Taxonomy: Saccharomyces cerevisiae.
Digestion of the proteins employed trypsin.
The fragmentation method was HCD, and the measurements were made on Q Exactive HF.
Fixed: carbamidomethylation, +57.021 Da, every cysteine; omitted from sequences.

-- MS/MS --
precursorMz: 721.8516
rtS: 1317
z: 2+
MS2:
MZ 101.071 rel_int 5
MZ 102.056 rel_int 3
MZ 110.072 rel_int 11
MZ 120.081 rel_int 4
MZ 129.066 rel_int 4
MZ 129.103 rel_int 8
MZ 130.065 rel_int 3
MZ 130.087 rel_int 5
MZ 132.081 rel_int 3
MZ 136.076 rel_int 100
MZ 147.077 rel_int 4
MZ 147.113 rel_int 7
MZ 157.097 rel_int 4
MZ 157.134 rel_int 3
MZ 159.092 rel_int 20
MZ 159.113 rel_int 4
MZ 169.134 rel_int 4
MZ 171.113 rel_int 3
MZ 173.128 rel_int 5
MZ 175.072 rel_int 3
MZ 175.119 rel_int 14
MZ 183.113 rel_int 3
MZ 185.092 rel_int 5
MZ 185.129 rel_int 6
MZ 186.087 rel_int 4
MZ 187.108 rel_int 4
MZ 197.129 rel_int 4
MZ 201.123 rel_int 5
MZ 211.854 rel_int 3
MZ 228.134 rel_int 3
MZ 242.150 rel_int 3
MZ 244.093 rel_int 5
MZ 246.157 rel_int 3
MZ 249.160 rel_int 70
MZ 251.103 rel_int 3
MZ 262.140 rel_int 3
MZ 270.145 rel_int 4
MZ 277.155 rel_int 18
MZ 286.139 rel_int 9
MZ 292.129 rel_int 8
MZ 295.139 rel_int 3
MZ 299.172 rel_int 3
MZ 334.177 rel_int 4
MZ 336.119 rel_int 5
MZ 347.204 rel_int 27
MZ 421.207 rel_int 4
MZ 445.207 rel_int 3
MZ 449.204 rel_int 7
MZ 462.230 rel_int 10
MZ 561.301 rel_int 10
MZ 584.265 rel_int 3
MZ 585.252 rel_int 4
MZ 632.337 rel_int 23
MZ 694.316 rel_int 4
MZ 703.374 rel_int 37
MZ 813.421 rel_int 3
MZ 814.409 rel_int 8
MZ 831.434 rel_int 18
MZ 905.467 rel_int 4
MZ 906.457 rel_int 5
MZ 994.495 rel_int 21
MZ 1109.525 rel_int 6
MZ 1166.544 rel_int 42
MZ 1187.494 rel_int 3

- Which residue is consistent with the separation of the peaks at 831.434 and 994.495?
  For a gap of 163.061, the match is tyrosine (Y), with residue mass 163.063.

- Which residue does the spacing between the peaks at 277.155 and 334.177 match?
  The peaks are 57.022 apart, matching glycine (G) with residue mass 57.021.

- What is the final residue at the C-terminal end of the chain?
  R, that is, arginine.

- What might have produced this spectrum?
  YLGDYQAAVDTAR
Reliability: secure, 99%

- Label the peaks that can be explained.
  136.076 imm Y; 249.160 a2; 1166.544 y11; 703.374 y7; 347.204 y3; 632.337 y6; 994.495 y9; 277.155 b2; 831.434 y8; 175.119 y1; 561.301 y5; 462.230 y4; 286.139 internal LGD; 292.129 internal YQ; 814.409 y8-NH3; 449.204 b4; 1109.525 y10; 101.071 imm Q; 336.119 internal GDY; 334.177 b3; 421.207 a4; 445.207 y4-NH3; 242.150 internal AAV; 813.421 y8-H2O; 171.113 internal LG; 246.157 y2